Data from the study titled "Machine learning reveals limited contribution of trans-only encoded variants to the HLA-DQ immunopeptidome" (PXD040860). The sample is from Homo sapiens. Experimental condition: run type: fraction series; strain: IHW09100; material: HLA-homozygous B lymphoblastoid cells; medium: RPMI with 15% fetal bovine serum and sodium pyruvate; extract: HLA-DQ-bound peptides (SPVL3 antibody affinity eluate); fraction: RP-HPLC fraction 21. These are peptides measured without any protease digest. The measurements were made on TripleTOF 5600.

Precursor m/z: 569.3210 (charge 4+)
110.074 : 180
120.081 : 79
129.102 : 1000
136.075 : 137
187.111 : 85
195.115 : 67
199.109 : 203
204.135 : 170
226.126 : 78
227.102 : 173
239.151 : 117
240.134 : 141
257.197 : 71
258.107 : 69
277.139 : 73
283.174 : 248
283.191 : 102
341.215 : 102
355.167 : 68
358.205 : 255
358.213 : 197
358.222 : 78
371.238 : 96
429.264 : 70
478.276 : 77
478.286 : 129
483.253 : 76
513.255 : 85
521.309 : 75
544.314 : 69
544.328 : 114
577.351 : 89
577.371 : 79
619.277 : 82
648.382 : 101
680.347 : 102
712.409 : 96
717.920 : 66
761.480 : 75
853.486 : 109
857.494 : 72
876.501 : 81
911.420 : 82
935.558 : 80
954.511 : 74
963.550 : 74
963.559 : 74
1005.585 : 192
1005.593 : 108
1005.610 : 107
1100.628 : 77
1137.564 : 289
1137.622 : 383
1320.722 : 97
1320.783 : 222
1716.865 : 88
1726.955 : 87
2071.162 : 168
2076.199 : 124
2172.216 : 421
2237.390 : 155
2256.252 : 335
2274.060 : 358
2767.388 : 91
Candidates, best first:
#1 TPEQKKELSDIAHRIVAPGKG (90%)
Chemical formula: C99H168N30O31
Matched intensity: 21%
Bond coverage: 6 of 20
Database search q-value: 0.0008
Taxon: Homo sapiens
Observed mass: 2273.255 Da
Order not shown by the fragments: T1-P2, E3-K6, E7-L8, S9-I11, A12-A17, P18-G19, K20-G21
Peak identities: 110.074 -> H immonium, 187.111 -> y2-NH3, 199.109 -> b2, 204.135 -> y2, 358.205 -> y4, 712.409 -> b6, 954.511 -> b8, 1005.593 -> y10, 1137.622 -> prec^2+, 1320.722 -> y13, 2071.162 -> b19, 2076.199 -> y19